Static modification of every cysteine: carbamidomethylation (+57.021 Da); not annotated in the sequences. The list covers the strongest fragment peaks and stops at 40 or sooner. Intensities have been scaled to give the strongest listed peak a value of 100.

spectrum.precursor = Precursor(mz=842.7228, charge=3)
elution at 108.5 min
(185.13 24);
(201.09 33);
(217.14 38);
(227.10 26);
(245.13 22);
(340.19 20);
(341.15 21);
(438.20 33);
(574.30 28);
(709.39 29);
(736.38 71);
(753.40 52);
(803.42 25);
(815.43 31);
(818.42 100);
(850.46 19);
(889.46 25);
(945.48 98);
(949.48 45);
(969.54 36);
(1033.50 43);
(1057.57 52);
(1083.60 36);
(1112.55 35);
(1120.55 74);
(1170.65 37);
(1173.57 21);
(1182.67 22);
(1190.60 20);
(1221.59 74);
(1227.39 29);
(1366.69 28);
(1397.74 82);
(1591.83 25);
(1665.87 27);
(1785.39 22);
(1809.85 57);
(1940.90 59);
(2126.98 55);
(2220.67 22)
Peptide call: EAAQWMDEAQSLDTADRFINSK 0.60
Matched peaks:
(185.13 24) "unknown";
(201.09 33) "b2";
(217.14 38) "unknown";
(227.10 26) "unknown";
(245.13 22) "unknown";
(340.19 20) "unknown";
(341.15 21) "unknown";
(438.20 33) "unknown";
(574.30 28) "unknown";
(709.39 29) "unknown";
(736.38 71) "unknown";
(753.40 52) "unknown";
(803.42 25) "unknown";
(815.43 31) "unknown";
(818.42 100) "unknown";
(850.46 19) "unknown";
(889.46 25) "unknown";
(945.48 98) "unknown";
(949.48 45) "unknown";
(969.54 36) "unknown";
(1033.50 43) "unknown";
(1057.57 52) "unknown";
(1083.60 36) "unknown";
(1112.55 35) "unknown";
(1120.55 74) "unknown";
(1170.65 37) "unknown";
(1173.57 21) "unknown";
(1182.67 22) "unknown";
(1190.60 20) "unknown";
(1221.59 74) "unknown";
(1227.39 29) "unknown";
(1366.69 28) "y12";
(1397.74 82) "unknown";
(1591.83 25) "unknown";
(1665.87 27) "unknown";
(1785.39 22) "unknown";
(1809.85 57) "y16";
(1940.90 59) "y17";
(2126.98 55) "y18";
(2220.67 22) "unknown"
Looks chimeric with: QLLHNFPPDQLTSSGAPFWSGPK (3+, m/z 842.09): 574.30 (y5), 753.40 (b6), 818.42 (y7), 889.46 (y8), 1033.50 (y10), 1120.55 (y11), 1190.60 (b10), 1221.59 (y12)

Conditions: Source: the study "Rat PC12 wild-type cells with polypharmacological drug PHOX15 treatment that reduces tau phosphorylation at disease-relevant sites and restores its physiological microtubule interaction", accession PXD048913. Species sampled: Rattus norvegicus. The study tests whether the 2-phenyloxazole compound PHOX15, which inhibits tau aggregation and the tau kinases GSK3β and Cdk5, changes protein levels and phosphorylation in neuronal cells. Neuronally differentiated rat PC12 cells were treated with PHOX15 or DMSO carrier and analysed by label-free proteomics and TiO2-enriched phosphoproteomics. The protease used was trypsin. Analysis was carried out on Q Exactive.